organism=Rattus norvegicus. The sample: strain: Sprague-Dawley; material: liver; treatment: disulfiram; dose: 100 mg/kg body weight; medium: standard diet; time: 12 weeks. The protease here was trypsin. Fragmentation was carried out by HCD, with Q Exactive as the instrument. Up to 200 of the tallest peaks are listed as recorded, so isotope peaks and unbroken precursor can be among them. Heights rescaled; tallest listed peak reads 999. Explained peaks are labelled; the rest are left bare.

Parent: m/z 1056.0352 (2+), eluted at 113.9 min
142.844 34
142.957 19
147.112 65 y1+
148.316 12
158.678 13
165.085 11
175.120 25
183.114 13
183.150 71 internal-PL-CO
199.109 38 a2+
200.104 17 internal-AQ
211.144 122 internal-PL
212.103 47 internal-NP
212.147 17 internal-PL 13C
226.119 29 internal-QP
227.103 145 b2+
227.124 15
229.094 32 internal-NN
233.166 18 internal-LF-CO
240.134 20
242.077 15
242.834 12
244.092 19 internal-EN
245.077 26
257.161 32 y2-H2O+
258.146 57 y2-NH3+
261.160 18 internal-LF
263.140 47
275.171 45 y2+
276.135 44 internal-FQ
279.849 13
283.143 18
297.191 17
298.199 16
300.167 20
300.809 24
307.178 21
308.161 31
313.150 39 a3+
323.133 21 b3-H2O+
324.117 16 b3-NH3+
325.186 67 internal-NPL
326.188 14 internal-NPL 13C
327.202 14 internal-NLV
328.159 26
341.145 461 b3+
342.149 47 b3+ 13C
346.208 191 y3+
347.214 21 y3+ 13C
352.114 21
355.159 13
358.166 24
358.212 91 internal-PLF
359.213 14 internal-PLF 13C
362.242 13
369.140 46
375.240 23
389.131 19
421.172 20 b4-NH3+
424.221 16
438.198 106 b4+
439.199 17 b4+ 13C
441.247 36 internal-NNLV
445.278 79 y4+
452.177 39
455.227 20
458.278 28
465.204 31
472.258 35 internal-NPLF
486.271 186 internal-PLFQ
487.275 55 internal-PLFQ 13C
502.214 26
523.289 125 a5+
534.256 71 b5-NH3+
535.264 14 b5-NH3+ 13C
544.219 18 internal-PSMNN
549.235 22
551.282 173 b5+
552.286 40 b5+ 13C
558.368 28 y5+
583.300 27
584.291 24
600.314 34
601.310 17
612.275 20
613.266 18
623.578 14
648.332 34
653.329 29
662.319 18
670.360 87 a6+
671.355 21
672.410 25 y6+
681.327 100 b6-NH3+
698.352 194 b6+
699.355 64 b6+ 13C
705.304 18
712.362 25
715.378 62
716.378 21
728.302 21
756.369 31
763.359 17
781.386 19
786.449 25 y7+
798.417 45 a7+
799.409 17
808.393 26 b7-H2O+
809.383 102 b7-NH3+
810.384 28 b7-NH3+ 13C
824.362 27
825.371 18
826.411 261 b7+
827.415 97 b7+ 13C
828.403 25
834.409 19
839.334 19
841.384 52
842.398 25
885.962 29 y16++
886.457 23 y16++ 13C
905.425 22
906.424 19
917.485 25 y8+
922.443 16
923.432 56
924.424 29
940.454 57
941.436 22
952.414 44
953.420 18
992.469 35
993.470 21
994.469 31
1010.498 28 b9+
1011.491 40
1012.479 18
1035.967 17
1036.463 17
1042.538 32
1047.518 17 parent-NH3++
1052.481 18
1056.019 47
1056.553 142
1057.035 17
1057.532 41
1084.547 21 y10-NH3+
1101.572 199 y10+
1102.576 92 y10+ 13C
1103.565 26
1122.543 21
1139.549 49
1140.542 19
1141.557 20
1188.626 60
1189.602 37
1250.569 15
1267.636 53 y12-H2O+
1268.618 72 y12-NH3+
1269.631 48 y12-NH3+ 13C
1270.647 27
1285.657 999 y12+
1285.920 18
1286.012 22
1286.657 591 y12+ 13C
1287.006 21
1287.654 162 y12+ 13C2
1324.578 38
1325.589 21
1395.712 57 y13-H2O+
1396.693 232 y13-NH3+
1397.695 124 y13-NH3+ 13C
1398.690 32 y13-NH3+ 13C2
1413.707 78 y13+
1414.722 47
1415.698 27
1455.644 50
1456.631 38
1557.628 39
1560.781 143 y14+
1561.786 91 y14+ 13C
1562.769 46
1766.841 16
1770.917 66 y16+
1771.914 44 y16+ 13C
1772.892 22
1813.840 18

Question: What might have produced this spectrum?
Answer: PENPLFQPSPSMNNLVAQK (almost certain)

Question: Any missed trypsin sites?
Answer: No site was missed.

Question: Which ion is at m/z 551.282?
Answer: Peak m/z 551.282 -> b5+: the first 5 residues (PENPL), charge 1+.

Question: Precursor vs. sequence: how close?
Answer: The calculated m/z is 1056.0331, so the error is +2.0 ppm.

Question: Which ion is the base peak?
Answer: It is y12+ at m/z 1285.657: the last 12 residues (PSPSMNNLVAQK), charge 1+.